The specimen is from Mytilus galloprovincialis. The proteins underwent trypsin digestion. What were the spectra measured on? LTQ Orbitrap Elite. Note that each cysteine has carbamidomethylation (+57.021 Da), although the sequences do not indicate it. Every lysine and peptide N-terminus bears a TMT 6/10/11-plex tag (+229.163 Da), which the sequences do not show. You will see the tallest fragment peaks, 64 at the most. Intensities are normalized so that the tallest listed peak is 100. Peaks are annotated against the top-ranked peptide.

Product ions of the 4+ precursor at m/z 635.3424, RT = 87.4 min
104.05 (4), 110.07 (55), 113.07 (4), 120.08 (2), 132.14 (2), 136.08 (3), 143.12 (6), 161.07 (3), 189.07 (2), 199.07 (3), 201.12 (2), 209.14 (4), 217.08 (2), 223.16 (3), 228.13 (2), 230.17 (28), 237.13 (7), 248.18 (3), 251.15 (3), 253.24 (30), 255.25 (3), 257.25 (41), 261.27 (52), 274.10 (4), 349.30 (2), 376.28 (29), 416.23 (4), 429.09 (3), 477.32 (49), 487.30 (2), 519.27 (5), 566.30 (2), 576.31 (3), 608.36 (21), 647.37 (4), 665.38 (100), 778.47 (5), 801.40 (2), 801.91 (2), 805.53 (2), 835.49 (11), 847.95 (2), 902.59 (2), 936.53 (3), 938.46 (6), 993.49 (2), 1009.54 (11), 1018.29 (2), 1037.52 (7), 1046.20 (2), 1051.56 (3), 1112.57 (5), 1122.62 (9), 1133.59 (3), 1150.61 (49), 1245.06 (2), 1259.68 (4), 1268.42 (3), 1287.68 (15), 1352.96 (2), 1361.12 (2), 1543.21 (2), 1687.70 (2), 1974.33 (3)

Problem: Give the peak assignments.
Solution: 104.05: immonium M, 110.07: immonium H, 161.07: int. GM-CO, 189.07: int. GM, 199.07: int. TD-H2O, 201.12: int. VT, 209.14: int. HV-CO, 217.08: int. TD, 223.16: int. LH-CO, 228.13: int. GIG, 230.17: whole tag, 237.13: int. HV, 251.15: int. LH, 274.10: int. DTG, 376.28: y1, 416.23: b2, 477.32: y2, 519.27: b7++, 608.36: y3, 647.37: y4-H2O, 665.38: y4, 778.47: y5, 801.40: b5, 801.91: b12++, 835.49: y6, 936.53: y7, 938.46: b6, 1009.54: a7, 1037.52: b7, 1051.56: y8, 1122.62: a8, 1133.59: b8-NH3, 1150.61: b8, 1259.68: a9, 1287.68: b9

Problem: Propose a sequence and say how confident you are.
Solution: {"ADRDNHVLHVTDTGIGMTK": 0.99}

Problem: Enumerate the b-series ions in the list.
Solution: b2, b5, b6, b7, b8, b9 and b12.

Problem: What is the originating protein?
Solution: Heat shock protein 90kDa beta (MGAL_10B072105, A0A8B6BR27), residues 142 to 160 (other genes whose proteins hold it: 1).

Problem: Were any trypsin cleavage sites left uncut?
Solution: 1 missed: after R3.

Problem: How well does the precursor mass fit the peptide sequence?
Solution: The calculated value is m/z 635.3429, and the resulting error is -0.8 ppm.